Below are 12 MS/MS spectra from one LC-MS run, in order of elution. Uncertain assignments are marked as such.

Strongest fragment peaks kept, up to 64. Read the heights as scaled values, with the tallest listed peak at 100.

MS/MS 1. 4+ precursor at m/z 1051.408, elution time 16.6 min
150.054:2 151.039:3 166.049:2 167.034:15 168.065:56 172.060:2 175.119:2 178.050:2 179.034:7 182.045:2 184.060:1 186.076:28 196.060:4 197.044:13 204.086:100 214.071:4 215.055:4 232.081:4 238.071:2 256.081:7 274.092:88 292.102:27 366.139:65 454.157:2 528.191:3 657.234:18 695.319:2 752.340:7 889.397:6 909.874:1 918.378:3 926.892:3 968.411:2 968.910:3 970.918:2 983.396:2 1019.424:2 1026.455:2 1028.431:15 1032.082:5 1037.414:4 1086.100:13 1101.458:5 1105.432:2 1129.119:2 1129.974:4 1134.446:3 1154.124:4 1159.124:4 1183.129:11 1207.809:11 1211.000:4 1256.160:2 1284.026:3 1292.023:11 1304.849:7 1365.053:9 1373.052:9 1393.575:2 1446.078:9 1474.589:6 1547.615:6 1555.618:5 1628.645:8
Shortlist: unidentified

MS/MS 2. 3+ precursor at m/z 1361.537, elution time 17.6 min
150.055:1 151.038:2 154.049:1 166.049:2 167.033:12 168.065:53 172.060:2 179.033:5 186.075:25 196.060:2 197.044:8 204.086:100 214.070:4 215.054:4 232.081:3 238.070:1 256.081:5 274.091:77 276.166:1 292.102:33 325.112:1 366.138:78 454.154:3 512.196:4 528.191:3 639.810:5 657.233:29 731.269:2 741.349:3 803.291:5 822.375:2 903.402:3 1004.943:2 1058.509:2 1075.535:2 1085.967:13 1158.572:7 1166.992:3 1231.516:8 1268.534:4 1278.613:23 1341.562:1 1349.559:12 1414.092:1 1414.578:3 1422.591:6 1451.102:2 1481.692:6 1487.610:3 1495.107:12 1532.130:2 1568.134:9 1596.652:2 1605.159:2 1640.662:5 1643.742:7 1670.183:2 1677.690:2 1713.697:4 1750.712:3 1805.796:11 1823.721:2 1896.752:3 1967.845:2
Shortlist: no confident match

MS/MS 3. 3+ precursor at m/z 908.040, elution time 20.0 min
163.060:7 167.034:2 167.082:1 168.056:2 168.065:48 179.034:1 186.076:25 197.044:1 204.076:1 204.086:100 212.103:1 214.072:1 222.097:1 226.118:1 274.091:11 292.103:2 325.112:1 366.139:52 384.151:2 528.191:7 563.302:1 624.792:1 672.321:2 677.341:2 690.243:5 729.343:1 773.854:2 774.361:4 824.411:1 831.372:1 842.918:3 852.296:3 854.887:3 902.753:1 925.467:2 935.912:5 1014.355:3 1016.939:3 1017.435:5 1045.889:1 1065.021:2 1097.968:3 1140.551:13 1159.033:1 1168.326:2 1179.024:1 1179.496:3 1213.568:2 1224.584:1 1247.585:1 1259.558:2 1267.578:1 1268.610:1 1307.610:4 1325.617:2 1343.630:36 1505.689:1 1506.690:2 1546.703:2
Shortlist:
* NTTFNVESTK plus an N-glycan near 1582 Da; its composition is open (90%)
Fragment ions:
168.065	HexNAc-2H2O
186.076	HexNAc-H2O
204.086	HexNAc
366.139	HexHexNAc
528.191	Hex2HexNAc
563.302	y5
672.321	Y1²⁺
677.341	y6
773.854	Y2²⁺
774.361	Y2²⁺ isotope
824.411	y7
854.887	Y3²⁺
925.467	y8
935.912	Y4²⁺
1016.939	Y5²⁺
1017.435	Y5²⁺ isotope
1140.551	Y0
1343.630	Y1
1546.703	Y2

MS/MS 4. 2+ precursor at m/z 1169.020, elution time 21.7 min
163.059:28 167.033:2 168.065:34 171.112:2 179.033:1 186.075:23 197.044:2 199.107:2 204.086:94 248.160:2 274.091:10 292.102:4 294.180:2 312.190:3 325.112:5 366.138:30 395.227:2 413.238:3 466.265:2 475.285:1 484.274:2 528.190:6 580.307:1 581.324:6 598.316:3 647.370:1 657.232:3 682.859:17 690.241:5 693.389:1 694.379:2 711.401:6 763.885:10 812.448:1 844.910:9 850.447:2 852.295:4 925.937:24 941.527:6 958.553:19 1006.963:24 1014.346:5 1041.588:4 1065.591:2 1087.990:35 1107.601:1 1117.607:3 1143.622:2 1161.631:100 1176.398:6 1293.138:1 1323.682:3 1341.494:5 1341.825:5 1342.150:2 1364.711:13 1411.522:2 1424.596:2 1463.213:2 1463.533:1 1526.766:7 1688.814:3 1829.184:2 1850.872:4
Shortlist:
* TPLTANITK plus an N-glycan near 1378 Da; its composition is open (90%)
Fragment ions:
168.065	HexNAc-2H2O
171.112	a2
186.075	HexNAc-H2O
199.107	b2
204.086	HexNAc
248.160	y2
294.180	b3-H2O
312.190	b3
366.138	HexHexNAc
395.227	b4-H2O
413.238	b4
466.265	b5-H2O
475.285	y4
484.274	b5
528.190	Hex2HexNAc
580.307	b6-H2O
581.324	Y1²⁺
598.316	b6
647.370	y6
682.859	Y2²⁺
693.389	b7-H2O
694.379	b7-NH3
711.401	b7
763.885	Y3²⁺
812.448	b8
844.910	Y4²⁺
925.937	Y5²⁺
958.553	Y0
1161.631	Y1
1364.711	Y2
1526.766	Y3
1688.814	Y4
1850.872	Y5

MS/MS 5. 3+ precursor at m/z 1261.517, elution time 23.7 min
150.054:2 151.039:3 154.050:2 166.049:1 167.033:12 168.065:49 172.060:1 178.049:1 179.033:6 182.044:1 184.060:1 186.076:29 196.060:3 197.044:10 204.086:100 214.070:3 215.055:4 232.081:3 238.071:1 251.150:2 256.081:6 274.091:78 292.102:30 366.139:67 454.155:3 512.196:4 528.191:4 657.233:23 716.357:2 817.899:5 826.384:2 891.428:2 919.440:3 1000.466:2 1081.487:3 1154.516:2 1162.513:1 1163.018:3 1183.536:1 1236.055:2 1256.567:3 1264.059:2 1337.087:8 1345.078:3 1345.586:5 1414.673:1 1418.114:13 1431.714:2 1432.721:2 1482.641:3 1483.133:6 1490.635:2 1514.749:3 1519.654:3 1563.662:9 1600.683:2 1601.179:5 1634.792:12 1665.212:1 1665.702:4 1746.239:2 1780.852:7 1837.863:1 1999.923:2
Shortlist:
* IHQN[Glycan:HexNAc4Hex5Fuc1NeuAc2]ITYQVC[Carbamidomethyl]R (90%)
Molecular formula: C151H244N26O83S
Monoisotopic mass: 3781.5392 Da
Fragment ions:
168.065	HexNAc-2H2O
186.076	HexNAc-H2O
204.086	HexNAc
251.150	b2
274.091	NeuAc-H2O
292.102	NeuAc
366.139	HexHexNAc
512.196	HexHexNAcFuc
528.191	Hex2HexNAc
657.233	HexHexNAcNeuAc
716.357	Y0²⁺
817.899	Y1²⁺
826.384	y6
919.440	Y2²⁺
1000.466	Y3²⁺
1081.487	Y4²⁺
1162.513	Y5²⁺
1163.018	Y5²⁺ isotope
1431.714	Y0
1432.721	Y0 isotope
1634.792	Y1
1780.852	Y1+Fuc
1837.863	Y2
1999.923	Y3

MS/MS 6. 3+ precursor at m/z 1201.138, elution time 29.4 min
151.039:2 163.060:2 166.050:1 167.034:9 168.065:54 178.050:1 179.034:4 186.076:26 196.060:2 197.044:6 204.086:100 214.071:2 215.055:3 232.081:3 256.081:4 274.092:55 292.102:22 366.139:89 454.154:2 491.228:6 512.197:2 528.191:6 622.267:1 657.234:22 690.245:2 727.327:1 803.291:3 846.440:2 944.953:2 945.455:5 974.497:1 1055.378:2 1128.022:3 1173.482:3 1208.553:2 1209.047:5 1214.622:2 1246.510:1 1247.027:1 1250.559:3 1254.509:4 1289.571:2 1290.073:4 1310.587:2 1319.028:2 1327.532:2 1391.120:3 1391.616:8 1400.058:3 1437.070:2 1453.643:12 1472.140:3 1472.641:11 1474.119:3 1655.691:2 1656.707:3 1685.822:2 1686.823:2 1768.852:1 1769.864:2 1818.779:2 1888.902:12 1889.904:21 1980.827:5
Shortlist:
* LGN[Glycan:HexNAc4Hex5Fuc1NeuAc2]WSAMPSC[Carbamidomethyl]K (90%)
Molecular formula: C143H229N21O81S2
Monoisotopic mass: 3600.3887 Da
Fragment ions:
168.065	HexNAc-2H2O
186.076	HexNAc-H2O
204.086	HexNAc
274.092	NeuAc-H2O
292.102	NeuAc
366.139	HexHexNAc
491.228	y4
512.197	HexHexNAcFuc
528.191	Hex2HexNAc
622.267	y5
657.234	HexHexNAcNeuAc
727.327	Y1²⁺
1250.559	Y0
1453.643	Y1
1656.707	Y2
1818.779	Y3
1980.827	Y4

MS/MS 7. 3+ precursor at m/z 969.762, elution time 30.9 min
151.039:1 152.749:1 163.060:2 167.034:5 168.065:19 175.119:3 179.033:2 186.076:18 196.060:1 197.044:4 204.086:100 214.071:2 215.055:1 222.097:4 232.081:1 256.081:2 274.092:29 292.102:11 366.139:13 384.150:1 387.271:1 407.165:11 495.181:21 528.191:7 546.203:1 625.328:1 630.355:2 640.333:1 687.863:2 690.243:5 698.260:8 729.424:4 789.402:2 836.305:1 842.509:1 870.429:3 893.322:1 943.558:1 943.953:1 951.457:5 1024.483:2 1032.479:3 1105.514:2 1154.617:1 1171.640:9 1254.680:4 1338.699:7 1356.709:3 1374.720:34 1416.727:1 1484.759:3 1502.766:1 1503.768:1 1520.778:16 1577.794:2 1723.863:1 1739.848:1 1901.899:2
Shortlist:
* N[Glycan:HexNAc4Hex3Fuc1NeuAc1]NTIVNELVR (90%)
Molecular formula: C116H195N21O64
Monoisotopic mass: 2906.2650 Da
Fragment ions:
168.065	HexNAc-2H2O
175.119	y1
186.076	HexNAc-H2O
204.086	HexNAc
274.092	NeuAc-H2O
292.102	NeuAc
366.139	HexHexNAc
387.271	y3
528.191	Hex2HexNAc
630.355	y5
687.863	Y1²⁺
729.424	y6
789.402	Y2²⁺
842.509	y7
870.429	Y3²⁺
943.558	y8
951.457	Y4²⁺
1032.479	Y5²⁺
1171.640	Y0
1374.720	Y1
1520.778	Y1+Fuc
1577.794	Y2
1723.863	Y2+Fuc
1739.848	Y3
1901.899	Y4

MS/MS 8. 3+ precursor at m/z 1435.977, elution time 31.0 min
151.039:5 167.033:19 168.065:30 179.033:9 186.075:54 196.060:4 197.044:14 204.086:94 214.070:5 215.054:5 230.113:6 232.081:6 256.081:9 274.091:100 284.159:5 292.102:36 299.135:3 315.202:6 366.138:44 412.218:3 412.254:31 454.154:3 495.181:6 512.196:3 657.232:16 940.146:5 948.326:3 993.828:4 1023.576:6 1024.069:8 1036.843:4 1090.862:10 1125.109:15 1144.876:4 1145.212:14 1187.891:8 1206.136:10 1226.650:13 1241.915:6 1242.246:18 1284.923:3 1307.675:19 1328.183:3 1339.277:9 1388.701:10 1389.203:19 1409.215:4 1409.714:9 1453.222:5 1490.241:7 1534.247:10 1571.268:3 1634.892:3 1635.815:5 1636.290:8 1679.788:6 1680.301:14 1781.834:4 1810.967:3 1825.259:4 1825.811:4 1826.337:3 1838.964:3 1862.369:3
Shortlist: unassigned

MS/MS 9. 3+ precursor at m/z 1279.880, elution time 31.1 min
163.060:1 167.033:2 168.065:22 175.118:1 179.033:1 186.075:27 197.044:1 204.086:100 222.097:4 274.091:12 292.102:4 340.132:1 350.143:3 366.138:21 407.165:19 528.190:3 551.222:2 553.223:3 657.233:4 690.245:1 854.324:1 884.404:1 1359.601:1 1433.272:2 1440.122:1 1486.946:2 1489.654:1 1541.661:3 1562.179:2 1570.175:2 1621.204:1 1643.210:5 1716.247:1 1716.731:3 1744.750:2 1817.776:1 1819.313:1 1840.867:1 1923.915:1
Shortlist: not identified

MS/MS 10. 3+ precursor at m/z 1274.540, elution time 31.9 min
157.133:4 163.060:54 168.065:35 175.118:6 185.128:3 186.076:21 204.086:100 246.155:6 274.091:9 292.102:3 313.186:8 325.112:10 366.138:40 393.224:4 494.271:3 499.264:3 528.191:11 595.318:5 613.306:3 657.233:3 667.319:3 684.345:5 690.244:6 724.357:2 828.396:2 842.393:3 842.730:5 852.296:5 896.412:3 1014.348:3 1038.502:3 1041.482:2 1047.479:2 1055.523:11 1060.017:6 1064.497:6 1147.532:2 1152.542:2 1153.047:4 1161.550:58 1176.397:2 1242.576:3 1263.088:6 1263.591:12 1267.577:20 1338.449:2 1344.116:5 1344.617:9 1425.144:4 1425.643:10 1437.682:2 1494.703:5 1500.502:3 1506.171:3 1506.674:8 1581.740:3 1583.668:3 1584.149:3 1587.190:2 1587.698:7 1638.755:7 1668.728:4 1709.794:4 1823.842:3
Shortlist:
* ALQWNAGSGGLPENETTFAR plus an N-glycan near 1703 Da; its composition is open (90%)
Fragment ions:
157.133	a2
168.065	HexNAc-2H2O
175.118	y1
185.128	b2
186.076	HexNAc-H2O
204.086	HexNAc
246.155	y2
313.186	b3
366.138	HexHexNAc
393.224	y3
494.271	y4
499.264	b4
528.191	Hex2HexNAc
595.318	y5
613.306	b5
667.319	b6-NH3
684.345	b6
724.357	y6
828.396	b8
842.393	Y2³⁺
842.730	Y2³⁺ isotope
896.412	Y3³⁺
1038.502	b11-NH3
1047.479	y9-NH3
1055.523	b11
1060.017	Y0²⁺
1064.497	y9
1161.550	Y1²⁺
1263.088	Y2²⁺
1263.591	Y2²⁺ isotope
1344.116	Y3²⁺
1344.617	Y3²⁺ isotope
1425.144	Y4²⁺
1425.643	Y4²⁺ isotope
1506.171	Y5²⁺
1506.674	Y5²⁺ isotope

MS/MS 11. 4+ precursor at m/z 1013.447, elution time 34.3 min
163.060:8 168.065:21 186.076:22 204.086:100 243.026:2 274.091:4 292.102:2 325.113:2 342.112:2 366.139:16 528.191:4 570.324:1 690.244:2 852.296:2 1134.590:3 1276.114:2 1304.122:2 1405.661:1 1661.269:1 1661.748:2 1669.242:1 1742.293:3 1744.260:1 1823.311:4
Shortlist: not identified

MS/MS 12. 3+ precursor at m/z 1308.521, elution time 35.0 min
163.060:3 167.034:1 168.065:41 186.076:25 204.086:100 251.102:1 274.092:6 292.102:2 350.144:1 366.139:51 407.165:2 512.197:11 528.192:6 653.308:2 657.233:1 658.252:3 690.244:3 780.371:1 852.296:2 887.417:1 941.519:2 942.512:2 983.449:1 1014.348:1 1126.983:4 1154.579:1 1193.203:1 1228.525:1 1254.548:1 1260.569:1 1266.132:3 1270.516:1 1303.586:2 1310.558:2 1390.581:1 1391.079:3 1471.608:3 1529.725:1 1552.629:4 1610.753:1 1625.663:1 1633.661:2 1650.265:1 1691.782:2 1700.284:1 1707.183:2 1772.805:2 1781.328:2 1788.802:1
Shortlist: unidentified

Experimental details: Tissue samples come in paired C and N pieces from nine donors (G2–G10), possibly cancer and adjacent normal tissue. Plasma and RB samples were processed in triplicate with additional pretreatment variants (SMSC, RPR). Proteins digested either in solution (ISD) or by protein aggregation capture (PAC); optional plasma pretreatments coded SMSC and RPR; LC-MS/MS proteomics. Protein digestion was performed with trypsin. Method used for fragmentation: HCD.